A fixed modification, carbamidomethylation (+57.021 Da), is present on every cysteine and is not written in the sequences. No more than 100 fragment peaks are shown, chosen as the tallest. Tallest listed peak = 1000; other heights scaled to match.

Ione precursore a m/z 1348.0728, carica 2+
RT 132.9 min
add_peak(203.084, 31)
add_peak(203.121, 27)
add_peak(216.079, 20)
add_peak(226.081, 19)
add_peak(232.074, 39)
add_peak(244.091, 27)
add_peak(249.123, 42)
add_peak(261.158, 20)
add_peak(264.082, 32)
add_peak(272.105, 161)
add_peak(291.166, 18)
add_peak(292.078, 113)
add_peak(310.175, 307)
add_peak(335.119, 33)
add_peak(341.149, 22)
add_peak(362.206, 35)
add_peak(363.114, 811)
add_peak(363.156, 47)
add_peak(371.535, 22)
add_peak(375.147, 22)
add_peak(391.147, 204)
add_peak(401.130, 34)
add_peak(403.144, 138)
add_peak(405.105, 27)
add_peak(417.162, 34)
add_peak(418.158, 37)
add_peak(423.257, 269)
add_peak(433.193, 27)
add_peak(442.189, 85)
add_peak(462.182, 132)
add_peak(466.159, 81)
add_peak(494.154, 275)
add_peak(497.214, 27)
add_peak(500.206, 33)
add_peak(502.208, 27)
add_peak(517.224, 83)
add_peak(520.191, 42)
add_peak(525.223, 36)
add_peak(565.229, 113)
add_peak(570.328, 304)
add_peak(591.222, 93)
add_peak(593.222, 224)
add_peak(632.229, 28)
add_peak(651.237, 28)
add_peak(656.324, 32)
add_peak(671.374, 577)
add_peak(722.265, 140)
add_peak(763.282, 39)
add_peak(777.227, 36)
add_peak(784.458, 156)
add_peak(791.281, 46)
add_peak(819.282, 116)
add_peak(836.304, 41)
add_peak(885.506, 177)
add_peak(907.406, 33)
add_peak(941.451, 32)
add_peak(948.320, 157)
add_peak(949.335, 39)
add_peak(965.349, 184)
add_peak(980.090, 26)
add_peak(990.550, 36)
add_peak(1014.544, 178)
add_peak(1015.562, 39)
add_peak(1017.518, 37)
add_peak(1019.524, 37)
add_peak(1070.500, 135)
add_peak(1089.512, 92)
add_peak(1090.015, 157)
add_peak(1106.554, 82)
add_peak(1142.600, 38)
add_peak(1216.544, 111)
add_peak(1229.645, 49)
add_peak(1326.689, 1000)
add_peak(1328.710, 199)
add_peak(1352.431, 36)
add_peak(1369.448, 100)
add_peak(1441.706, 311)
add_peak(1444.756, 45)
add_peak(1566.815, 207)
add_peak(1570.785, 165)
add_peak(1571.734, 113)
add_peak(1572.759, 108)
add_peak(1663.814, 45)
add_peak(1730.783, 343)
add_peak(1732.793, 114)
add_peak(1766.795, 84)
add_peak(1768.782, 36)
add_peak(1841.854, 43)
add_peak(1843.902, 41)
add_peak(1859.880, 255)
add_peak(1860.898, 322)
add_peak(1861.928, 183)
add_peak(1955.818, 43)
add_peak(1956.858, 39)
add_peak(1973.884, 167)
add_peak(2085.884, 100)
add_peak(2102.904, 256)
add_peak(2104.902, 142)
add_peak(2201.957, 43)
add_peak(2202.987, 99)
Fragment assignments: 310.18 is y(2) +YK, 423.26 is y(3) +L, 570.33 is y(4) +F, 671.37 is y(5) +T, 784.46 is y(6) +I, 885.51 is y(7) +T, 1014.54 is y(8) +E, 1142.60 is y(9) +Q, 1229.65 is y(10) +S, 1326.69 is y(11) +P, 1441.71 is y(12) +D, 1730.78 is y(14) +CE, 1973.88 is y(16) +NE, 2102.90 is y(17) +E, 203.08 is b(2) +MA, 363.11 is b(3) +C, 494.15 is b(4) +M, 593.22 is b(5) +V, 722.27 is b(6) +E, 836.30 is b(7) +N, 965.35 is b(8) +E, 1369.45 is b(11) +CED, 1956.86 is y(16)-NH3, 2085.88 is y(17)-NH3, 819.28 is b(7)-NH3, 948.32 is b(8)-NH3, 1352.43 is b(11)-NH3, 335.12 is a(3), 466.16 is a(4), 565.23 is a(5), 226.08 is EN-H2O internal, 232.07 is AC internal, 244.09 is EN internal, 249.12 is TF internal, 261.16 is FL internal, 264.08 is CM-CO internal, 292.08 is CM internal, 362.21 is ITF internal, 391.15 is CMV internal, 405.11 is CED internal, 442.19 is PSQE internal, 462.18 is ACMV internal, 520.19 is CMVE internal, 656.32 is PSQETI internal
Putative peptide: MACMVENECEDPSQETITFLYK - 99%
Modified residues: only the fixed ones
Molecular formula: C113H175N27O41S4
Backbone bonds with an ion: 18 of 21
Source protein: DNA mismatch repair protein Msh6 (MSH6, P52701)
Residues: 1267-1288
Species: Homo sapiens
Neutral mass: 2694.131 Da

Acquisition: The sample derives from Homo sapiens. Sample details: strain: K562; treatment: none (nuclear proteome); extract: nuclear extract, FASP digest; method: label-free, SAX fractionation; fraction: SAX pH 3. Fragmented by HCD.